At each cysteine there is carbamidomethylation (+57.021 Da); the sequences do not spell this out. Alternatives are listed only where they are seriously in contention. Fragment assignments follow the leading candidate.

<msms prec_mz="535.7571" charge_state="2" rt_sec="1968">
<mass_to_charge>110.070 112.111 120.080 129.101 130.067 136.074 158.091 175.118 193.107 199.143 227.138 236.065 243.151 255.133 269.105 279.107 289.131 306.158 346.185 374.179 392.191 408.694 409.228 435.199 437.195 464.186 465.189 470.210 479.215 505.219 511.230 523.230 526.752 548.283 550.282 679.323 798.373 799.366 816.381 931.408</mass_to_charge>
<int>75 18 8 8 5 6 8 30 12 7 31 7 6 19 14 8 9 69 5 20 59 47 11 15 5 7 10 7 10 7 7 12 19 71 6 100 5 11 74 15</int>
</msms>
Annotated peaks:
- 679.323: y5
- 110.070: immonium H
- 816.381: y6
- 548.283: y4
- 306.158: y2
- 392.191: b3
- 408.694: y6(2+)
- 227.138: a2
- 175.118: y1
- 374.179: b3-H2O
- 526.752: p-H2O(2+)
- 255.133: b2
- 112.111: a1
- 931.408: y7
- 435.199: y3
- 269.105: int(HM)
- 523.230: b4
- 289.131: y2-NH3
- 158.091: y1-NH3
- 505.219: b4-H2O
- 511.230: int(HMLE)
- 798.373: y6-H2O
Ranked matches:
  [+26.0157]-IDHMLEMR [0.90]
Modified residues: an acetaldehyde adduct on the N-terminus
Monoisotopic mass: 1069.5049 Da
Bonds covered: 7 of 7
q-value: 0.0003
Measured neutral mass: 1069.500 Da
Residues whose order the peaks leave open: none

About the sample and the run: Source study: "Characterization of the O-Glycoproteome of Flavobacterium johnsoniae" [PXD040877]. Organism(s): Flavobacterium johnsoniae UW101. The sample: strain: UW101; material: soluble fraction; extract: SDS-PAGE gel bands, trypsin digest. Proteolysis was carried out with trypsin. Data acquired on Orbitrap Fusion Lumos.